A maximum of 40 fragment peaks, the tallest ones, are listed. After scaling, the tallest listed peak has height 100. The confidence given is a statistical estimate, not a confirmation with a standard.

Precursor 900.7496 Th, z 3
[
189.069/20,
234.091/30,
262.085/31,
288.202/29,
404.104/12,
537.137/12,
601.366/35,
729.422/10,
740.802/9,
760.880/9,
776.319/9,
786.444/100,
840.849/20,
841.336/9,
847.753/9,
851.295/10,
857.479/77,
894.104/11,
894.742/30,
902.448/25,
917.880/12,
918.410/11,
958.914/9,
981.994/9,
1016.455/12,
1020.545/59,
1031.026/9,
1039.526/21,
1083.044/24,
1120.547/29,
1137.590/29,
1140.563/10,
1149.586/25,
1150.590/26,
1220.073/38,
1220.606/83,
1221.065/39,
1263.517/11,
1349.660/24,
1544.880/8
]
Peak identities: y2 +LR at 288.202, y5 +LAE at 601.366, y6 +Q at 729.422, y7 +G at 786.444, y8 +A at 857.479, y9 +Y at 1020.545, y10 +E at 1149.586, y11 +A at 1220.606, y12 +E at 1349.660, y17 2+ at 981.994, y21 2+ at 1220.073, b2 +C[+57.0215]T at 262.085, b4 +C[+57.0215]D at 537.137, b7 +SNL at 851.295, b12 2+ at 740.802, b13 2+ +A at 776.319, b14 2+ +E at 840.849, b3-H2O at 404.104, a2 at 234.091, precursor-H2O 3+ at 894.742, y10 M+1 at 1150.590
Candidates, best first: {"C[+57.0215]TC[+57.0215]DSNLEKDKEAEYAGQLAELR": "99%"}
Modified residues: carbamidomethylation on C1 and carbamidomethylation on C3
Matched intensity: 69%
Bonds covered: 13 of 22
From protein: Ski-like protein (SKIL, P12757)
Neutral mass: 2699.227 Da

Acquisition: Origin (species): Homo sapiens. Recorded for this sample: strain: LoVo. Digestion was done with trypsin. Dissociation method: HCD.